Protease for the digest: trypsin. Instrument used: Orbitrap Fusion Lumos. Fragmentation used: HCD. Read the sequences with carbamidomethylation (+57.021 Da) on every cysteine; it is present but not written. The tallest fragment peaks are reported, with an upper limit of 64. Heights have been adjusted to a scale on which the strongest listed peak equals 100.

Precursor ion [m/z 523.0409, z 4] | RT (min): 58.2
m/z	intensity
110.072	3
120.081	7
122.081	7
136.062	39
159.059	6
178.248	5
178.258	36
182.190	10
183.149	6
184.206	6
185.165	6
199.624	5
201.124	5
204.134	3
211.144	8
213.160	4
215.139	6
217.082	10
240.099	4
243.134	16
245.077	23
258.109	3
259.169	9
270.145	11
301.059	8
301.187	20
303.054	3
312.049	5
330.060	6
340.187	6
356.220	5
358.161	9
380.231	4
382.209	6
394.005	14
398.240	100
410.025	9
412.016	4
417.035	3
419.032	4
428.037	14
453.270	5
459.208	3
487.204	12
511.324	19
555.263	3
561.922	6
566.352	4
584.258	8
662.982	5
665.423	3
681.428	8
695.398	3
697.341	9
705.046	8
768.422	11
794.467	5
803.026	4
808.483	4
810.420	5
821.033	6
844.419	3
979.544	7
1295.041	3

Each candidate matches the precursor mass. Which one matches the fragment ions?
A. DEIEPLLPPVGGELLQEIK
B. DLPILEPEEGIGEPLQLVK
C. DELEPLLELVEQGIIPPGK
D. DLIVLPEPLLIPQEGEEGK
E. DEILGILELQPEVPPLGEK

Best fit: C
In terms of matched b and y ions, the counts are 6 for A, 0 for B, 12 for C, 1 for D and 2 for E.

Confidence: near certain, 99%
Identified fragments: y4 2+ 199.624; y2 204.134; a2 217.082; b2 245.077; y3 301.187; LEP internal 340.187; LLE internal 356.220; b3 358.161; y4-H2O 380.231; y4 398.240; LEPL internal 453.270; a4 459.208; b4 487.204; y5 511.324; PLLEL internal 566.352; b5 584.258; PLLELV internal 665.423; y7 681.428; b6 697.341; b7 810.420